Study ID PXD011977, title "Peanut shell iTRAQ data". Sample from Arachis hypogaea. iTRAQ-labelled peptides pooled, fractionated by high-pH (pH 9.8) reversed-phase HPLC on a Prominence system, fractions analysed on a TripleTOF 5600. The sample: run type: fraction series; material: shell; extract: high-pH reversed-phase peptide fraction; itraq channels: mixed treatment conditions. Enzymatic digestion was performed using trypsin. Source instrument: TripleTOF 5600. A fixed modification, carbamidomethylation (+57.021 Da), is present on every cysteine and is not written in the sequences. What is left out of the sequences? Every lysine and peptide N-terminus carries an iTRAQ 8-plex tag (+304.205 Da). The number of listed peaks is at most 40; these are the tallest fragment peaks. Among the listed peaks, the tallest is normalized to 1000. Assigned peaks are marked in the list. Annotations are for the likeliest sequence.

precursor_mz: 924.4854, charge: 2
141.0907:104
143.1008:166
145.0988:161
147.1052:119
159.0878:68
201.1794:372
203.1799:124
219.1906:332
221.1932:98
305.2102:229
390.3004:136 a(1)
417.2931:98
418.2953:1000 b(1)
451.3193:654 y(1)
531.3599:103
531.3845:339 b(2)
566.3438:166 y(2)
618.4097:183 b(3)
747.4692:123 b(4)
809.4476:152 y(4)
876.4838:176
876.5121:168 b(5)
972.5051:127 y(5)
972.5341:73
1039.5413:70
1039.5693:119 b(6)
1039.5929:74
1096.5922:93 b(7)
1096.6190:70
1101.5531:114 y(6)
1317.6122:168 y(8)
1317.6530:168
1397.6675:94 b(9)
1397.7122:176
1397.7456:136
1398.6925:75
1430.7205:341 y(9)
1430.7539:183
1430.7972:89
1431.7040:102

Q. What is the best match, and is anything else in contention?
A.
1. ILSEEYGWDK, 99%

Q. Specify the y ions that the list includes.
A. y1, y2, y4, y5, y6, y8 and y9.